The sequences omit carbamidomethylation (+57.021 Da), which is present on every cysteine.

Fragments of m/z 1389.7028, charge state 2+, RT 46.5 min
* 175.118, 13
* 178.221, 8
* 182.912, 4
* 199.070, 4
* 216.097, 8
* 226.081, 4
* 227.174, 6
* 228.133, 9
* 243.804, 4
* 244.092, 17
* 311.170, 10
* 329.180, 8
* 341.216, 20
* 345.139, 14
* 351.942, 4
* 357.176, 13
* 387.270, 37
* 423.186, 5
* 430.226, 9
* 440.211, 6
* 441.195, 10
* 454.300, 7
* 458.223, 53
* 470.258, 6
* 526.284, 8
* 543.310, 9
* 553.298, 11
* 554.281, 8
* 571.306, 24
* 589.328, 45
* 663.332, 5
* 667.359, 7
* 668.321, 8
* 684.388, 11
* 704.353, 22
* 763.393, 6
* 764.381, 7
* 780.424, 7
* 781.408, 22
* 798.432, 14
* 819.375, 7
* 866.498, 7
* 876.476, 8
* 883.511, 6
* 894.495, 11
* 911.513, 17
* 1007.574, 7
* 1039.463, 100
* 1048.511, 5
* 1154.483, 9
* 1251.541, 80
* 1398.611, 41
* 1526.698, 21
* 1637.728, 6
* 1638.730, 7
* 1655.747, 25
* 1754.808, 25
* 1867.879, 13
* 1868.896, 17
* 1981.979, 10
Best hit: LTNEILNLLVEKFPDGYDDSDVIR
Probability: 99%
Mods: none
Intensity explained: 86%
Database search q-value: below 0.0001
Source protein: DNA primase (Fjoh_2809, A5FG34)
Protein positions: 11-34
Neutral mass: 2777.391 Da
Annotation: 175.12: y1 | 216.10: internal TN | 226.08: internal NE-H2O | 227.17: internal IL | 228.13: internal LN | 244.09: internal NE | 311.17: b3-H2O | 329.18: b3 | 341.22: internal ILN | 345.14: internal TNE | 357.18: internal NEI | 387.27: y3 | 430.23: a4 | 440.21: b4-H2O | 441.20: b4-NH3 | 454.30: internal ILNL | 458.22: b4 | 470.26: internal NEIL | 543.31: a5 | 553.30: b5-H2O | 554.28: b5-NH3 | 571.31: b5 | 589.33: y5 | 667.36: b6-NH3 | 684.39: b6 | 704.35: y6 | 780.42: b7-H2O | 781.41: b7-NH3 | 798.43: b7 | 819.38: y7 | 894.50: b8-NH3 | 911.51: b8 | 1007.57: b9-NH3 | 1039.46: y9 | 1154.48: y10 | 1251.54: y11 | 1398.61: y12 | 1526.70: y13 | 1637.73: y14-H2O | 1638.73: y14-NH3 | 1655.75: y14 | 1754.81: y15

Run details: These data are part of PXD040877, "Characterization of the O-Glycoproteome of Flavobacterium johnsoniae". The origin of the sample is Flavobacterium johnsoniae UW101. Sample conditions: strain: UW101; material: soluble fraction; extract: SDS-PAGE gel bands, trypsin digest. Proteolytic enzyme: trypsin. The experiment used Orbitrap Fusion Lumos as its mass spectrometer.